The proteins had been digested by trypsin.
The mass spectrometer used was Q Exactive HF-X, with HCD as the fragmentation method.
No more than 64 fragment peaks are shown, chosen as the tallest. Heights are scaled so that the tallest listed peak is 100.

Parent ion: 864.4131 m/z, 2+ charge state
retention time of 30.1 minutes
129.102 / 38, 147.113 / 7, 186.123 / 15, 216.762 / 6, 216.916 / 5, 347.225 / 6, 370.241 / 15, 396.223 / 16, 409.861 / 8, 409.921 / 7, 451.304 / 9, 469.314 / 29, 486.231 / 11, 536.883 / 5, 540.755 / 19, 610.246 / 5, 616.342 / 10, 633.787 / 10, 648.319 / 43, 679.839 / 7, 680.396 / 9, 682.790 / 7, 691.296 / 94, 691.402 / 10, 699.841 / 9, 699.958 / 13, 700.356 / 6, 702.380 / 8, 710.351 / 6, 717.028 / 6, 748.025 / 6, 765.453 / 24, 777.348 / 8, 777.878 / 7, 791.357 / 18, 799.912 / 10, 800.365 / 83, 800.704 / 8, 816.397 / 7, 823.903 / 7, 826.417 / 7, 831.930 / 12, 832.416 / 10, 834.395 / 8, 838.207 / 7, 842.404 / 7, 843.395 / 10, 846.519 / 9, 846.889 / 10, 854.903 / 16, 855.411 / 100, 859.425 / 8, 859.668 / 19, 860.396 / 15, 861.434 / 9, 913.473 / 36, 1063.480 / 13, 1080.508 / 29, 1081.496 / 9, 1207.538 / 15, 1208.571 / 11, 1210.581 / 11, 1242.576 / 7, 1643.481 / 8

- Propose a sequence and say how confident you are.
  [Acetyl]-ASERPREPDGEDSIK
Confidence: very high, 99%
Other contenders: none in contention

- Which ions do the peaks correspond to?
  y1 +K 147.113
y3 +SI 347.225
y6 +GED 648.319
y8 +PD 860.396
y11 +PRE 1242.576
y12^2+ +R 699.841
b4 486.231
b9 1080.508
b9^2+ 540.755
b11^2+ +GE 633.787
b12^2+ +D 691.296
b14^2+ +SI 791.357
y1-H2O 129.102
b9-NH3 1063.480
b12-NH3^2+ 682.790
prec-H2O^2+ 855.411